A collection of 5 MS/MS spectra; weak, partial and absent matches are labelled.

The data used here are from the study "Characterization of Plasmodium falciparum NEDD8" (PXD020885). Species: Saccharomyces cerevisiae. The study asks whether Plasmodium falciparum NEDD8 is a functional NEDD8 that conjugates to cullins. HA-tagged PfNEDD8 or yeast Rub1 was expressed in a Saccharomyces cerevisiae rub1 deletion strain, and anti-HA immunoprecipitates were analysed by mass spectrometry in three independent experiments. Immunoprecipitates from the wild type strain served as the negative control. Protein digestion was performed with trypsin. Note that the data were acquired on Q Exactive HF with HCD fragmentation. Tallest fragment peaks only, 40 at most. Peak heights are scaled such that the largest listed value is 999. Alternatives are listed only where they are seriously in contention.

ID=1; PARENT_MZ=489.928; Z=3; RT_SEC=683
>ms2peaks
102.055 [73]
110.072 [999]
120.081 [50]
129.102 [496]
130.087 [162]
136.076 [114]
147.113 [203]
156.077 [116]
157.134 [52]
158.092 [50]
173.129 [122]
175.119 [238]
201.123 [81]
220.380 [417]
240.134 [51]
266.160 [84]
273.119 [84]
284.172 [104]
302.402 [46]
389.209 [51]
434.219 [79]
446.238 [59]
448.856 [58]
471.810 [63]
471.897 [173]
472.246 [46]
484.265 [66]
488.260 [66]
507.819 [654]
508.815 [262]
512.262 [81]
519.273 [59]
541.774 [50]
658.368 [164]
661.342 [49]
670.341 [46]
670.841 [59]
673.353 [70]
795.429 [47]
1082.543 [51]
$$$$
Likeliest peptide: KGSISAEHGIGFHK 0.99
Intensity explained: 50%
Backbone bonds with an ion: 9 of 13
Source protein: D-2-hydroxyglutarate--pyruvate transhydrogenase DLD3 (DLD3, P39976)
Taxon: Saccharomyces cerevisiae
Assigned peaks: 147.113 [y1] | 284.172 [y2] | 488.260 [y4] | 658.368 [y6] | 795.429 [y7] | 1082.543 [y10] | 541.774 [y10^2] | 670.341 [y13^2] | 673.353 [b7] | 434.219 [b9^2] | 519.273 [b11^2] | 661.342 [b13^2] | 129.102 [y1-H2O] | 130.087 [y1-NH3] | 266.160 [y2-H2O] | 102.055 [Imm-E] | 110.072 [Imm-H] | 120.081 [Imm-F] | 670.841 [y13^2 isotope]

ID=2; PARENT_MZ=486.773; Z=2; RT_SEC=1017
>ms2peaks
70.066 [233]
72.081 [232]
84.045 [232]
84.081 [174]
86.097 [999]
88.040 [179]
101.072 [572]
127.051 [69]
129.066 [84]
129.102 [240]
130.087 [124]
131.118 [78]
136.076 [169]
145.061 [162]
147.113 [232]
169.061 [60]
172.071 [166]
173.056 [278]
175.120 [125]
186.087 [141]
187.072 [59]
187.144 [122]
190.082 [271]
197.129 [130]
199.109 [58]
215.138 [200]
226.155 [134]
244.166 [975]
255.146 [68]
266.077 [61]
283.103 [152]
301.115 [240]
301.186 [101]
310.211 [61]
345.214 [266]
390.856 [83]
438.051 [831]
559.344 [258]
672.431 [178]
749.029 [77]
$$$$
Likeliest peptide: DGQITITPK 0.99
Intensity explained: 71%
Backbone bonds with an ion: 6 of 8
Source protein: Valine--tRNA ligase, mitochondrial (VAS1, P07806)
Taxon: Saccharomyces cerevisiae
Assigned peaks: 147.113 [y1] | 244.166 [y2] | 345.214 [y3] | 559.344 [y5] | 672.431 [y6] | 173.056 [b2] | 301.115 [b3] | 129.102 [y1-H2O] | 130.087 [y1-NH3] | 226.155 [y2-H2O] | 283.103 [b3-H2O] | 88.040 [a1] | 145.061 [a2] | 186.087 [int. GQ] | 187.144 [int. IT-CO] | 197.129 [int. IT-H2O] | 199.109 [int. TP] | 215.138 [int. IT] | 70.066 [Imm-P] | 84.045 [Imm-Q-NH3] | 84.081 [Imm-K-NH3] | 86.097 [Imm-L/I] | 101.072 [Imm-Q]

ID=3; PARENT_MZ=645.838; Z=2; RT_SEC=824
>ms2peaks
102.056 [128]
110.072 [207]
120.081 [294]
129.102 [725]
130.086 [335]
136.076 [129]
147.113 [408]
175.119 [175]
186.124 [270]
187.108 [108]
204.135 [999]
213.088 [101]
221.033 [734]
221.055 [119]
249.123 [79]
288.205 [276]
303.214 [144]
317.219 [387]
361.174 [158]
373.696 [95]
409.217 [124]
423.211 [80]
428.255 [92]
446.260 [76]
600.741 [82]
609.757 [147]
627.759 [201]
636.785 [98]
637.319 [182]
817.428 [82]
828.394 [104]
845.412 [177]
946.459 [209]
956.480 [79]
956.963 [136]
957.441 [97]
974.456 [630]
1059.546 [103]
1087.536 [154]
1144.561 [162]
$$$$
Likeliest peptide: KGGLLADDM(+15.99)GLGK 0.90
Intensity explained: 51%
Backbone bonds with an ion: 4 of 12
Source protein: ATP-dependent helicase ULS1 (ULS1, Q08562)
Taxon: Saccharomyces cerevisiae
Assigned peaks: 147.113 [y1] | 204.135 [y2] | 317.219 [y3] | 186.124 [b2] | 974.456 [b10] | 1087.536 [b11] | 1144.561 [b12] | 129.102 [y1-H2O] | 130.086 [y1-NH3] | 187.108 [y2-NH3] | 957.441 [b10-NH3] | 1059.546 [a11] | 637.319 [parent-NH3^2]

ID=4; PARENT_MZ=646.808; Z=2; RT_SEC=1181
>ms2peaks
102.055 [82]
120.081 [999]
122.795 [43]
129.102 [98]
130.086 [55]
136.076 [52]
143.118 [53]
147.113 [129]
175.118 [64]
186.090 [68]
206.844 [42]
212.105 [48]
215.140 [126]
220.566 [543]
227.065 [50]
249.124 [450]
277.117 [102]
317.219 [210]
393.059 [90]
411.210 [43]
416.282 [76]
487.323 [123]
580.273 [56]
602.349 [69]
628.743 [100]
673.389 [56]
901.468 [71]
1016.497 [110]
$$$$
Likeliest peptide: FEDGGNADAVGLK 0.99
Intensity explained: 66%
Backbone bonds with an ion: 8 of 12
Source protein: [NU+] prion formation protein 1 (NEW1, Q08972)
Taxon: Saccharomyces cerevisiae
Assigned peaks: 147.113 [y1] | 317.219 [y3] | 416.282 [y4] | 487.323 [y5] | 602.349 [y6] | 673.389 [y7] | 901.468 [y10] | 1016.497 [y11] | 277.117 [b2] | 129.102 [y1-H2O] | 130.086 [y1-NH3] | 249.124 [a2] | 102.055 [Imm-E] | 120.081 [Imm-F]

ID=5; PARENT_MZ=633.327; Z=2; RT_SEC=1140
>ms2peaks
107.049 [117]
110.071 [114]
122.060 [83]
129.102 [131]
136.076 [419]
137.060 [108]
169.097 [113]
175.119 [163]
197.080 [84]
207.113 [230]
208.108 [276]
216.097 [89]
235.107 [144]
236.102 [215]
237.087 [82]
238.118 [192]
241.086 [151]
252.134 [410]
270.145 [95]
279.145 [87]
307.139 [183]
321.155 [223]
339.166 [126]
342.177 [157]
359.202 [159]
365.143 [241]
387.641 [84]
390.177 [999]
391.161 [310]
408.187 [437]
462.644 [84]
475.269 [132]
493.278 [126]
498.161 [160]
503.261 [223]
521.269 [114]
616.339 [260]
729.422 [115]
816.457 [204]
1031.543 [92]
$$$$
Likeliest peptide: TNSFEALAKER 0.45; alternatively anything else 0.55
Assigned peaks: 175.119 [y1] | 816.457 [y7] | 216.097 [b2]